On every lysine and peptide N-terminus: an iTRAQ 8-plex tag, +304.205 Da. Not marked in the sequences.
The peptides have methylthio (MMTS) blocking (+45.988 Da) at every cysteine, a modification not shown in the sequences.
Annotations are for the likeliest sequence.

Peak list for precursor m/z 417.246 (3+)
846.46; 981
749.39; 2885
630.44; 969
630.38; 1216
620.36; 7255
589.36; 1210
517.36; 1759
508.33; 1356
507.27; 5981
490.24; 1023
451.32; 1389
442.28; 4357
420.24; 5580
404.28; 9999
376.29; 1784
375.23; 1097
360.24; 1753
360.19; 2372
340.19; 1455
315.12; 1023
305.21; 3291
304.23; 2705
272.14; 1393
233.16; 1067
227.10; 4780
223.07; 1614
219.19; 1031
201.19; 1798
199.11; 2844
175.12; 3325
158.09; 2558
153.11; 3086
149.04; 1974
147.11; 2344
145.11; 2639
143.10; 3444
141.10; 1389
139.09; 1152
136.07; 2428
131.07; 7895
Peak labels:
* 175.12 = y1
* 360.19 = y3
* 507.27 = y4
* 620.36 = y5
* 749.39 = y6
* 846.46 = y7
* 404.28 = b1
* 630.38 = b3
* 158.09 = y1-NH3
* 272.14 = y2-NH3
* 490.24 = y4-NH3
* 376.29 = a1
* 305.21 = cleaved tag
Likeliest peptide: VPELFANR [99%]
Matched intensity: 41%; Bonds covered: 6 of 7; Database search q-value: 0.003; Order not shown by the fragments: A6-N7

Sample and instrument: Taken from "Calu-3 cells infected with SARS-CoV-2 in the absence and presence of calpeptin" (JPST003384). The biological material was derived from Homo sapiens. Sample conditions: strain: Calu-3; material: cells. Digestion protease: trypsin. The instrument used was TripleTOF 5600.